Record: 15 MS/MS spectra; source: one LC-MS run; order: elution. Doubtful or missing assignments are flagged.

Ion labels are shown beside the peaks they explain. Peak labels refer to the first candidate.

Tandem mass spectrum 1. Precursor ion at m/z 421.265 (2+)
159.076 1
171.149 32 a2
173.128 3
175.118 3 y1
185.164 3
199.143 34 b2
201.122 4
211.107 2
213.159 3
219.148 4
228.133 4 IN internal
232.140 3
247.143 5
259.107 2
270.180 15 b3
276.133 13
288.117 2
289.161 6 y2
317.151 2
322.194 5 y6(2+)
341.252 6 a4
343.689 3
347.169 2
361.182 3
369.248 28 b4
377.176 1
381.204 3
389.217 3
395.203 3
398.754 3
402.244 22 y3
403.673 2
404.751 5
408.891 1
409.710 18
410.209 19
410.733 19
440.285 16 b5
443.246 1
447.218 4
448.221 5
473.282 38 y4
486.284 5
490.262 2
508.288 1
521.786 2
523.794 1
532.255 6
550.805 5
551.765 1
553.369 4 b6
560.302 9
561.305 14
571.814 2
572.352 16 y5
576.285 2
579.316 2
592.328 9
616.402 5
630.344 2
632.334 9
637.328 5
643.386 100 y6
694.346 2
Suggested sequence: VVAVAINR, probability 99%
Elemental formula: C37H68N12O10
Intensity explained: 59%
Residues whose order the peaks leave open: none

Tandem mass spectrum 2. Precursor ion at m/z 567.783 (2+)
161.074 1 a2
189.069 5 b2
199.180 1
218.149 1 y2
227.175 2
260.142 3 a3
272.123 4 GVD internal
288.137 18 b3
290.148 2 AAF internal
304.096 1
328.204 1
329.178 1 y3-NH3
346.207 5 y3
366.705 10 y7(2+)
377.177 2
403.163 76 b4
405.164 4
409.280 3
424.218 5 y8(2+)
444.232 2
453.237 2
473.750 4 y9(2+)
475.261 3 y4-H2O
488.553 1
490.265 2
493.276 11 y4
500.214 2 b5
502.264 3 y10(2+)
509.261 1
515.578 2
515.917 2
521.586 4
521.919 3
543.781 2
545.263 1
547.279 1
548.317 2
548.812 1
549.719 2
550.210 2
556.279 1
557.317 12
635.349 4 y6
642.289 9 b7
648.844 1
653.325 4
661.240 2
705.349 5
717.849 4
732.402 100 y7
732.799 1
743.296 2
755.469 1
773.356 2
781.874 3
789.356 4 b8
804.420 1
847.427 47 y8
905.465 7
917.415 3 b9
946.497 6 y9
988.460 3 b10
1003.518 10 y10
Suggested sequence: MGVDPAAFQAK, probability 99%
Elemental formula: C50H79N13O15S
Intensity explained: 79%
Residues whose order the peaks leave open: none

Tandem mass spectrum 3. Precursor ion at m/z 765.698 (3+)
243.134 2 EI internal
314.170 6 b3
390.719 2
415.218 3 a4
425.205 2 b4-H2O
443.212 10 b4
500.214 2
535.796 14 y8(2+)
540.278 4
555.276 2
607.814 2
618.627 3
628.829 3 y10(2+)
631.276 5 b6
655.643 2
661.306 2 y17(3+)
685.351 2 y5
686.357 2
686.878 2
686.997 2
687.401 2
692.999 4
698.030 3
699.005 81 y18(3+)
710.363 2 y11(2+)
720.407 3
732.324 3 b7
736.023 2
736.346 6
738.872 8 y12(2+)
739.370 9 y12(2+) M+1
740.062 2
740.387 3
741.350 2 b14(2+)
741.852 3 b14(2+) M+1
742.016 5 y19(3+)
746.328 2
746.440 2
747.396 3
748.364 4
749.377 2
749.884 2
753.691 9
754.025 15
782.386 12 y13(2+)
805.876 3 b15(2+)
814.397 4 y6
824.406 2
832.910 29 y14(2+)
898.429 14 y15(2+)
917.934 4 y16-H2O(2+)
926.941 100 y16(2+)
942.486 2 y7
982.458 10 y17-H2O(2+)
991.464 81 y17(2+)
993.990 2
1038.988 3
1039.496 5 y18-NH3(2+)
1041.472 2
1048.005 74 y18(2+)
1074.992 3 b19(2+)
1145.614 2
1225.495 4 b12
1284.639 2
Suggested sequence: AEIEGMTSGYADKKEYFVEK, probability 99%
Elemental formula: C102H155N23O35S
Intensity explained: 84%
Residues whose order the peaks leave open: A11-D12, Y16-E19

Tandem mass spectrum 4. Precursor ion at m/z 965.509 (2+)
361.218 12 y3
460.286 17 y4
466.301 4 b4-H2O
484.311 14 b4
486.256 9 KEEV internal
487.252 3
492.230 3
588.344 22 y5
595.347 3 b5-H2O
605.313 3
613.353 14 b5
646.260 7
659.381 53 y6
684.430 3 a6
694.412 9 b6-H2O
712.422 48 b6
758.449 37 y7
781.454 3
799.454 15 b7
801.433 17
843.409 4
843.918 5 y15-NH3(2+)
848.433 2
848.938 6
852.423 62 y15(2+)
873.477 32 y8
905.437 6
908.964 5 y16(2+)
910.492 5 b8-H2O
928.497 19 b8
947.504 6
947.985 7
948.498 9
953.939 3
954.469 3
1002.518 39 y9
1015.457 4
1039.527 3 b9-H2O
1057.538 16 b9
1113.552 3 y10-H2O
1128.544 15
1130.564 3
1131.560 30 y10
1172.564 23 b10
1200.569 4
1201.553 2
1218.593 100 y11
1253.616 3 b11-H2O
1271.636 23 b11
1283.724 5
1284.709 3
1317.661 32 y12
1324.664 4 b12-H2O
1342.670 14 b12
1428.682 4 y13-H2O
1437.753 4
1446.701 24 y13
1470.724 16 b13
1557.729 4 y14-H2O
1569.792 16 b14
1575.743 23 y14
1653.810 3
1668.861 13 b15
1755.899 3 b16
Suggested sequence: LLKEEVSEEDVAQVVSR, probability 99%
Elemental formula: C82H140N22O31
Intensity explained: 86%
Residues whose order the peaks leave open: none

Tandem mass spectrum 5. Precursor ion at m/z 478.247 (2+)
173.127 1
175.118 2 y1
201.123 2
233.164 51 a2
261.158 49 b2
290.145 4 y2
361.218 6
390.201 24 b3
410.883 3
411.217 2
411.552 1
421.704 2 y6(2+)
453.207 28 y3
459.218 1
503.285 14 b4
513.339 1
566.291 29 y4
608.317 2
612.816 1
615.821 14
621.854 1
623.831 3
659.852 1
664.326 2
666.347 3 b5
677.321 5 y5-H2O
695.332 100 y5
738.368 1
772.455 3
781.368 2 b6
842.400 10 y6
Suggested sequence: IFELYDR, probability 99%
Elemental formula: C45H66N10O13
Intensity explained: 88%
Residues whose order the peaks leave open: none

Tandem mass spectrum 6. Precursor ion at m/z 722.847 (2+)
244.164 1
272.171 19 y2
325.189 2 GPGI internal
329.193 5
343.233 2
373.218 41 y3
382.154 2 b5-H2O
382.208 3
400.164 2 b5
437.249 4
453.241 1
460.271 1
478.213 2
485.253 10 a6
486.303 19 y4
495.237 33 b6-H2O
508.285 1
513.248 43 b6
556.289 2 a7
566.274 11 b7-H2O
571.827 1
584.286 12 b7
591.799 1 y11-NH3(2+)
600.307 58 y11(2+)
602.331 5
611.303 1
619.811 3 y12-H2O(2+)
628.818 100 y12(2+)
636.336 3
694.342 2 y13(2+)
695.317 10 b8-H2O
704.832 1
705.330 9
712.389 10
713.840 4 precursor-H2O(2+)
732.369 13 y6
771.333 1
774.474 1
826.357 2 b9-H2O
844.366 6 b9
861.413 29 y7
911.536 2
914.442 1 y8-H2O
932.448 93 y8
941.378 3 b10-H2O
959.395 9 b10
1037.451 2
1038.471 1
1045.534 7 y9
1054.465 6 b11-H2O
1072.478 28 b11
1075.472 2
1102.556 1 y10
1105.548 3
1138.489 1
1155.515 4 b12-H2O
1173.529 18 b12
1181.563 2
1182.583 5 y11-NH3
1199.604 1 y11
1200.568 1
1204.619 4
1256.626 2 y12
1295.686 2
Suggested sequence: GMGPGIAEMDITPR, probability 99%
Elemental formula: C60H101N17O20S2
Intensity explained: 89%
Residues whose order the peaks leave open: P13-R14

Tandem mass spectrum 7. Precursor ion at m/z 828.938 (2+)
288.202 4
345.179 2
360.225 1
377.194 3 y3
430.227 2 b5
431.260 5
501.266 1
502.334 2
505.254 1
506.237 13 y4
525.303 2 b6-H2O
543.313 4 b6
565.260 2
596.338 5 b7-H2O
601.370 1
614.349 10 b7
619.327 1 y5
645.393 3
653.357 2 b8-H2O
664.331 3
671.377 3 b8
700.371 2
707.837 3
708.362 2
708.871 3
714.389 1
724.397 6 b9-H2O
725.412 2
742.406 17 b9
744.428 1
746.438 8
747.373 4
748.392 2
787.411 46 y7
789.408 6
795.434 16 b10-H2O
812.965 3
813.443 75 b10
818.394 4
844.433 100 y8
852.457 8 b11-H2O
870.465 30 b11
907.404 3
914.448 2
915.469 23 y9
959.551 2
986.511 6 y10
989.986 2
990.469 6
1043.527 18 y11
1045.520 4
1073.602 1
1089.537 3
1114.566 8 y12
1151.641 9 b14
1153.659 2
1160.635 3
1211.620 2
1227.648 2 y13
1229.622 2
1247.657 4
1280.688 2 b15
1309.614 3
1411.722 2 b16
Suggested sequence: TSAVAIAGAAGPAIEMAR, probability 99%
Elemental formula: C70H121N21O23S
Intensity explained: 79%
Residues whose order the peaks leave open: T1-A5, P12-A13, A17-R18

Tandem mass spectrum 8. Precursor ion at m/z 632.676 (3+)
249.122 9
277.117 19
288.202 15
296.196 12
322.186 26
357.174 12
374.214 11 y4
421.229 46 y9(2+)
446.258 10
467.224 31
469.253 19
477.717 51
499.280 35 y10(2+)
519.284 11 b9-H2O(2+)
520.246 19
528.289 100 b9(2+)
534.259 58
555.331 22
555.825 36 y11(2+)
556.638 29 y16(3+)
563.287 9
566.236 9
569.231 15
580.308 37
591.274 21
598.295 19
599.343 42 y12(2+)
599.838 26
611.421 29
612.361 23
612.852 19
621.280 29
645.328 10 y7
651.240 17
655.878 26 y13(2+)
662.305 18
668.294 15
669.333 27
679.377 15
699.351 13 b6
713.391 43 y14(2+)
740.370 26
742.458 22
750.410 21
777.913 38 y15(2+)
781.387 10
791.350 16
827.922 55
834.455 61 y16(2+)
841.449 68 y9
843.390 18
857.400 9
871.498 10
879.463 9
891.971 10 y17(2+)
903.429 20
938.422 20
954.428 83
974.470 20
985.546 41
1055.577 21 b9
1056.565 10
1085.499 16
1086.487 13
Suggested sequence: LDLEDLSLRPVAAEGAAR, probability 99%
Elemental formula: C81H138N24O28
Intensity explained: 36%
Residues whose order the peaks leave open: P10-V11, A12-E14, G15-R18

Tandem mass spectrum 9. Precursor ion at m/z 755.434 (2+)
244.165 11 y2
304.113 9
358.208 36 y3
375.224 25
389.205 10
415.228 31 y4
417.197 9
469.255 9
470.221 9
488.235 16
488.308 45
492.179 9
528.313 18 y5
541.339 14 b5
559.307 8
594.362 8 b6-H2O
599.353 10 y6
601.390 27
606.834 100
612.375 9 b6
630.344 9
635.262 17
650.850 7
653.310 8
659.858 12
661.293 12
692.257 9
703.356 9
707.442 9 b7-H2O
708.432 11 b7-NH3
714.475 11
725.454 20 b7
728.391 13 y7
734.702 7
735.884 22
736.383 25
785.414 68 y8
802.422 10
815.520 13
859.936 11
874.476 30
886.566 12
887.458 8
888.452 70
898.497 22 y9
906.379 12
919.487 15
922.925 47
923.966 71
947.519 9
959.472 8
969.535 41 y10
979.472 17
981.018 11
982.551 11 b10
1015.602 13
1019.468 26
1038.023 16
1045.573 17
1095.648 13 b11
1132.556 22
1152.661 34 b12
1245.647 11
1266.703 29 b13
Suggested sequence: ITLNVALGEAIGNPK, probability 99%
Elemental formula: C67H116N18O21
Intensity explained: 32%
Residues whose order the peaks leave open: I1-V5, P14-K15

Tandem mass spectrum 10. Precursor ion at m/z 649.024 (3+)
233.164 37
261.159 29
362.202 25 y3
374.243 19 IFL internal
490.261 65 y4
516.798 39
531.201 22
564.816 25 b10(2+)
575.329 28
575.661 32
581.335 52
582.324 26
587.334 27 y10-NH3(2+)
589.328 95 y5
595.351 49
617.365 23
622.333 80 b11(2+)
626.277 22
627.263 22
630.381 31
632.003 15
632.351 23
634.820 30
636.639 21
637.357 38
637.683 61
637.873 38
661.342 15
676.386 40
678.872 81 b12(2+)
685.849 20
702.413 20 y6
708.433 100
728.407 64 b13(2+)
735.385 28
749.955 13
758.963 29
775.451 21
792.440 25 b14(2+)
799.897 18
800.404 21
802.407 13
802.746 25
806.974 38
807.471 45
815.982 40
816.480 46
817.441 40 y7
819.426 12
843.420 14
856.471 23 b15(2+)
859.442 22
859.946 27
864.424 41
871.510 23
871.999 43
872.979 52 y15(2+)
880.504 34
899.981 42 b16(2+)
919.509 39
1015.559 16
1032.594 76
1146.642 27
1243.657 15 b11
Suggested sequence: SLEEAKPIFLDIVQQSK, probability 99%
Elemental formula: C88H145N21O28
Intensity explained: 31%
Residues whose order the peaks leave open: S1-L2, E3-L10

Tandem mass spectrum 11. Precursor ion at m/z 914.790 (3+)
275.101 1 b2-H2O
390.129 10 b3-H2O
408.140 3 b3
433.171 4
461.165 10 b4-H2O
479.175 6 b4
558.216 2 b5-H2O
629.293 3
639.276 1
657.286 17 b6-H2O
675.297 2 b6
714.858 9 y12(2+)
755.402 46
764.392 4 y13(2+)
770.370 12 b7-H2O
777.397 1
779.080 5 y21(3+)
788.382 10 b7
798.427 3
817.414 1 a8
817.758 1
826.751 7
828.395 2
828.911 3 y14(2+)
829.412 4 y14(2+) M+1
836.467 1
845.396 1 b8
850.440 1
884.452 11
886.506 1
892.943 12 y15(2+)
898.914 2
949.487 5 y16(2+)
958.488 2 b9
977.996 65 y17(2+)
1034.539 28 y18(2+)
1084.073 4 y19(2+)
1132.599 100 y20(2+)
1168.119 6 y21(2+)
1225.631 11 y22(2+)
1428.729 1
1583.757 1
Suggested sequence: EYDAPVIGIQEVPEEEVSHYGIIR, probability 90%
Elemental formula: C123H188N30O41
Intensity explained: 79%
Residues whose order the peaks leave open: E1-Y2, P13-R24

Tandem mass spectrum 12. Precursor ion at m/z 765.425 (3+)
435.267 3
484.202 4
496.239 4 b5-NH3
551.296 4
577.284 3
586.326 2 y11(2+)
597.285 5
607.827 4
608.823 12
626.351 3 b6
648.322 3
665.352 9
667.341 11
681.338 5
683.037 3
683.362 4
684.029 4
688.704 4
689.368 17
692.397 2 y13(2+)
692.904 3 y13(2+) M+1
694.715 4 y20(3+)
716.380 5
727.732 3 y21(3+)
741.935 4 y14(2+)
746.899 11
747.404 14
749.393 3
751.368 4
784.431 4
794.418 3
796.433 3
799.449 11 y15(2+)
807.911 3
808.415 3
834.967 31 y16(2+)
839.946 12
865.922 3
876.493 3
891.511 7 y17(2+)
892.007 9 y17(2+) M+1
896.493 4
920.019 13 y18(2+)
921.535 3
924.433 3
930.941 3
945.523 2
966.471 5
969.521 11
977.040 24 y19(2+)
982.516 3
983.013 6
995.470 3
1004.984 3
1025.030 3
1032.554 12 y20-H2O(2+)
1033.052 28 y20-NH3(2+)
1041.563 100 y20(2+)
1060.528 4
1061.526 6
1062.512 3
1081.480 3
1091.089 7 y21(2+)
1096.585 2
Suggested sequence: IVENGLADVVLLDIRDGVAQGK, probability 90%
Elemental formula: C100H172N28O33
Intensity explained: 53%
Residues whose order the peaks leave open: V10-L11, L12-K22

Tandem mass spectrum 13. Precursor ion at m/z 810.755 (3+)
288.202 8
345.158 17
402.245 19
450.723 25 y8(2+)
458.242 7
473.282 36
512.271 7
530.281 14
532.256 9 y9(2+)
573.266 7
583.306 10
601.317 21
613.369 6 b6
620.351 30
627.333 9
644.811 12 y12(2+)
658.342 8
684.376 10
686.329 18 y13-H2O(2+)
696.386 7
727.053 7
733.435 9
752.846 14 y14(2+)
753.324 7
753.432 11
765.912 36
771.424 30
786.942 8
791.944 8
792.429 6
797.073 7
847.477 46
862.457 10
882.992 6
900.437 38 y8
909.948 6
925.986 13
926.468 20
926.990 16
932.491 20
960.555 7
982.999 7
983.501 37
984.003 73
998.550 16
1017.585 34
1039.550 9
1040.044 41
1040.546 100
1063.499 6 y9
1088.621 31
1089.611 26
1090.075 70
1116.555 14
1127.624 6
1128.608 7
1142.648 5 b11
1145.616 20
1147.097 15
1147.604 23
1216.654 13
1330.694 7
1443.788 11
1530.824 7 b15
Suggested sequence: FGLPVVSLIDTPGAYPGIEAEER, probability 60%

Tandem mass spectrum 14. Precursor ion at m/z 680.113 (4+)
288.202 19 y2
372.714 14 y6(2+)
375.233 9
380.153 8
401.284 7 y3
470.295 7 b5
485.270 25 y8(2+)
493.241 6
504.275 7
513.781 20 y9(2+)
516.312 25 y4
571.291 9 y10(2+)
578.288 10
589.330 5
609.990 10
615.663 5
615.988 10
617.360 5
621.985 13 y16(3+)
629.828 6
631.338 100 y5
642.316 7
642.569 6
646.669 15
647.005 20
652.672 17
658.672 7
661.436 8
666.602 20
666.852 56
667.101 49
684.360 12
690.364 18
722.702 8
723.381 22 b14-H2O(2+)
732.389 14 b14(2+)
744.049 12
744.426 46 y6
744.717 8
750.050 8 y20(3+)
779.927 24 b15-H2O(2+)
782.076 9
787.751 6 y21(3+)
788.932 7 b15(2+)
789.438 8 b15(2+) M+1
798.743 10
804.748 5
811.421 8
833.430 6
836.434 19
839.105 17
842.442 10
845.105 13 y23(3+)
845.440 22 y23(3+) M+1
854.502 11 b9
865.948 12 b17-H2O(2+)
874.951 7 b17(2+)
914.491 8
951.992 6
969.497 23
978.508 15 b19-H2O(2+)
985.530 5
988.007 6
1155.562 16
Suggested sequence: ALTAIAEALLEHETLDGPQIDDLIR, probability 99%
Elemental formula: C119H197N31O41
Intensity explained: 48%
Residues whose order the peaks leave open: A1-L2, T3-A4, A6-L9, L10-T14, P18-Q19, I24-R25

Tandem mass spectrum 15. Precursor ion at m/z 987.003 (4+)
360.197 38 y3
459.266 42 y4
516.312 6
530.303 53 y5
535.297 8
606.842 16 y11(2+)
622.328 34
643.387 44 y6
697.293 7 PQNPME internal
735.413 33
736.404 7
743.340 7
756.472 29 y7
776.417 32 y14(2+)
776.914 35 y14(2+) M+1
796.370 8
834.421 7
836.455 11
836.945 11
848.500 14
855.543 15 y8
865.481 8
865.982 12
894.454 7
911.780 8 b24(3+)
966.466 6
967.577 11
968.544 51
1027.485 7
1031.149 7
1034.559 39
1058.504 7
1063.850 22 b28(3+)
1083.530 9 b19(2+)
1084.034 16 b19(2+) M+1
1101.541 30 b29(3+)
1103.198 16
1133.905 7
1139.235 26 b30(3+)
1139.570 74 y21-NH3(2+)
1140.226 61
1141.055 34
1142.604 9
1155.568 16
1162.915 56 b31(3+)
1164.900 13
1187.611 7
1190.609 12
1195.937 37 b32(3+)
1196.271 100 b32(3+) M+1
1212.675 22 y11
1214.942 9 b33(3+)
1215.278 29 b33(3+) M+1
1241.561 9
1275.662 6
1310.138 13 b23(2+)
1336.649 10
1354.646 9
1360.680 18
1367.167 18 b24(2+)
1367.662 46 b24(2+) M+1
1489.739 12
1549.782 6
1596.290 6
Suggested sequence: LLEAIPEKEVEDFHSAEDLLDPQNPMEVLLAVGQR, probability 90%
Elemental formula: C174H278N44O58S
Intensity explained: 60%
Residues whose order the peaks leave open: L1-L19, L20-D21, P22-Q23, P25-E27, Q34-R35

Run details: Enzyme: trypsin. Fragmentation was carried out by CID, with LTQ Orbitrap Velos as the instrument.